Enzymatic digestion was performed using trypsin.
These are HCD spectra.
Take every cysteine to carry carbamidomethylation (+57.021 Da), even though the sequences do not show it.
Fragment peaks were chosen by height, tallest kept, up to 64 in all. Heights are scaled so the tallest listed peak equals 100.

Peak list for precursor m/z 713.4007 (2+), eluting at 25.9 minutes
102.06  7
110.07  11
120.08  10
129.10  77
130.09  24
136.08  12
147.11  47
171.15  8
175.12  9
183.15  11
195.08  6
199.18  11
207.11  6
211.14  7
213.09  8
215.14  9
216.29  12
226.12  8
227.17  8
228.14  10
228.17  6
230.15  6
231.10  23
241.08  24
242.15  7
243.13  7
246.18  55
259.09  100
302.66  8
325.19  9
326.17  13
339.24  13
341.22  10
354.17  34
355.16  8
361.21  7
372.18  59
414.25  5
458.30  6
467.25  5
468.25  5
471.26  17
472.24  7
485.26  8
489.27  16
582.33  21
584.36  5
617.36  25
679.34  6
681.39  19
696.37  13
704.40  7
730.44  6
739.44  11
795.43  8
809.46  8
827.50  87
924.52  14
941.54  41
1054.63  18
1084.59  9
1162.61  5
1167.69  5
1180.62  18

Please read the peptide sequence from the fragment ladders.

In neutral form, the 2+ precursor at m/z 713.4007 has a mass of 1424.787 Da.

Stepping through the y ions from the C-terminus, beginning from water plus a proton (19.018):
y1 147.11: +128.09 = K
y2 246.18: +99.07 = V
y3 361.21: +115.03 = D
y4 489.27: +128.06 = Q
y5 617.36: +128.09 = K
y6 730.44: +113.08 = L/I
y7 827.50: +97.06 = P
y8 941.54: +114.04 = N
y9 1054.63: +113.09 = L/I
From the final y ion to the full peptide (MH+): 371.16 = an open gap

The b ladder begins at 1.007 (a proton) and is read from the N-terminus:
b2 259.09: +258.08 = tentatively E + E
b3 372.18: +113.09 = L/I
b4 485.26: +113.08 = L/I
b 1180.62: +695.36 = an open gap
Delta mass, final b ion to full peptide (MH+ minus water): 227.16 = possibly K + V (order not shown)

These steps get as far as [gap 258.08]LLNPLKQDVK, leaving the gaps open. L is written for L/I.

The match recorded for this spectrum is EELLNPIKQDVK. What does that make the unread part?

258.08 Da is EE, whose residues add up to 258.085.
Calculated mass 1424.787 Da; observed 1424.787 Da.

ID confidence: confident, 99%
Peak labels: 259.09 = b2; 827.50 = y7; 129.10 = y1-H2O; 372.18 = b3; 246.18 = y2; 147.11 = y1; 941.54 = y8; 354.17 = b3-H2O; 617.36 = y5; 241.08 = b2-H2O; 130.09 = y1-NH3; 231.10 = a2; 582.33 = internal PIKQD; 681.39 = internal PIKQDV; 1054.63 = y9; 1180.62 = b10; 471.26 = y4-H2O; 489.27 = y4; 924.52 = y8-NH3; 339.24 = internal PIK; 199.18 = internal LL-CO; 183.15 = internal PI-CO; 228.14 = internal LN; 341.22 = internal LLN; 325.19 = internal LNP; 215.14 = internal EL-CO; 485.26 = b4; 227.17 = internal LL; 472.24 = y4-NH3; 102.06 = a1; 361.21 = y3; 704.40 = parent-H2O²⁺; 243.13 = internal EL; 211.14 = internal PI; 730.44 = y6; 228.17 = y2-H2O; 414.25 = y7²⁺; 1162.61 = b10-H2O; 467.25 = b4-H2O; 584.36 = y10²⁺